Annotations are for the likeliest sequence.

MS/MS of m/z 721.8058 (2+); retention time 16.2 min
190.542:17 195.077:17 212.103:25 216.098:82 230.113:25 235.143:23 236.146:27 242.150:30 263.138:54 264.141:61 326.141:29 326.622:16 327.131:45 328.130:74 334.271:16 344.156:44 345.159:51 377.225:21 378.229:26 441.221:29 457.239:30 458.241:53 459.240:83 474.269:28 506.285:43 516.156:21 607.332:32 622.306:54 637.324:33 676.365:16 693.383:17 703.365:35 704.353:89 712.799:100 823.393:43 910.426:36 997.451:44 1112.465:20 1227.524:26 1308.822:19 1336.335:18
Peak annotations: y4 = 474.269, y5 = 637.324, y7 = 823.393, y8 = 910.426, y9 = 997.451, y10 = 1112.465, y11 = 1227.524, b2 = 216.098, y4-17 = 457.239, b5-17 = 516.156, parent-18(2+) = 712.799
Candidate sequences:
  QSDDSSGEYAVER - high, 99%
PTMs: none; Precursor error: +0.9 ppm; Bonds covered: 7 of 12; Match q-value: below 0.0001; Source protein: Chromo domain-containing protein cec-4 (cec-4, Q19972); Measured neutral mass: 1441.597 Da; Order not shown by the fragments: Q1-S2, G7-E8, A10-R13

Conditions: The sample analysed here came from Caenorhabditis elegans. The sample: material: embryos; treatment: heat stress (26 °C); extract: GFP-Trap immunoprecipitation. Cleaved with trypsin. Mass spectrometer Orbitrap Exploris 480, fragmentation HCD.